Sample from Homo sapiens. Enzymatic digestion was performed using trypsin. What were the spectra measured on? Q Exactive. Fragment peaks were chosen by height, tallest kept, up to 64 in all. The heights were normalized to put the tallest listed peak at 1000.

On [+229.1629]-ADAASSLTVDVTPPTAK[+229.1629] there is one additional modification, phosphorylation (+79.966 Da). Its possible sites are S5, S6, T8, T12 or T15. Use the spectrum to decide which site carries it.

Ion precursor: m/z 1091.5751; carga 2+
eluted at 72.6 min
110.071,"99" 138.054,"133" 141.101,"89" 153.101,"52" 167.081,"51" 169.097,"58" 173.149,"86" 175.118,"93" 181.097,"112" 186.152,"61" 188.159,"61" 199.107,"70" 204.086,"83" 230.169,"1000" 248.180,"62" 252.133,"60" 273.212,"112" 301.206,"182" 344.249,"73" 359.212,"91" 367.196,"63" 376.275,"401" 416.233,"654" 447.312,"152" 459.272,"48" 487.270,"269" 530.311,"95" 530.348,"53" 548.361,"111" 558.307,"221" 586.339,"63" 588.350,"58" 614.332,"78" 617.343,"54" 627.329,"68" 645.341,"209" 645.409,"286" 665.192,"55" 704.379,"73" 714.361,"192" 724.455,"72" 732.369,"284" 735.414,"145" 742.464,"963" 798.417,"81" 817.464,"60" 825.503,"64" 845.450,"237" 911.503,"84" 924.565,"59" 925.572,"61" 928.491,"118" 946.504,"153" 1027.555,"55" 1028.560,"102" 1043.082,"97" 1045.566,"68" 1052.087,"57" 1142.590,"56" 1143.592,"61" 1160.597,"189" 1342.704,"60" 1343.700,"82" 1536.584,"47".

The fragment evidence, y3 at 548.361, y4 at 645.409 and y5 at 742.464, agrees with T12 but not with T15. The ions b8 at 946.504, b9 at 1045.566 and b10 at 1160.597 fit T12 and not T8. On the basis of b6 at 732.369, b7 at 845.450 and b10 at 1160.597, the site that fits is T12, not S6. [+229.1629]-ADAASSLTVDVT[+79.9663]PPTAK[+229.1629], with T12 as the site.

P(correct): 99%
Labelled peaks:
181.097 int(PT-H2O)
199.107 int(PT)
230.169 whole tag
273.212 a1
301.206 b1
367.196 int(PPTA)
376.275 y1
416.233 b2
447.312 y2
459.272 a3
487.270 b3
530.311 a4
530.348 y3-H2O
548.361 y3
558.307 b4
617.343 a5
627.329 b5-H2O
645.341 b5
645.409 y4
704.379 a6
714.361 b6-H2O
724.455 y5-H2O
732.369 b6
742.464 y5
817.464 a7
825.503 y6-H3PO4
845.450 b7
924.565 y7-H3PO4
925.572 y7-H3PO4 M+1
928.491 b8-H2O
946.504 b8
1027.555 b9-H2O
1045.566 b9
1142.590 b10-H2O
1143.592 b10-H2O M+1
1160.597 b10
1342.704 b12-H3PO4
1343.700 b12-H3PO4 M+1